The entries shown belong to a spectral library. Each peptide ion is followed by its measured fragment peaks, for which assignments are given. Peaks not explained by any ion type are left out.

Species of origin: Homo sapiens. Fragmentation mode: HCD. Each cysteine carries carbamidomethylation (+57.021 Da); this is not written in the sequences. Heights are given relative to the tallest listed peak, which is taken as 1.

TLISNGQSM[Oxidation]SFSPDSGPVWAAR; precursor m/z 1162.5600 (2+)
peak 175.121 0.16 [y1]
peak 187.145 0.07 [a2]
peak 201.124 0.03 [IS internal]
peak 215.140 0.19 [b2]
peak 246.158 0.15 [y2]
peak 317.195 0.21 [y3]
peak 328.225 0.08 [b3]
peak 503.276 0.29 [y4]
peak 699.397 0.14 [y6]
peak 756.422 0.25 [y7]
peak 843.459 0.30 [y8]
peak 1055.535 1.00 [y10]
peak 1142.569 0.72 [y11]
peak 1154.035 0.06 [precursor-NH3^2+]
peak 1289.630 0.15 [y12]
peak 1376.677 0.31 [y13]
peak 1546.735 0.15 [y15-CH4SO]
Assignment confidence: 99%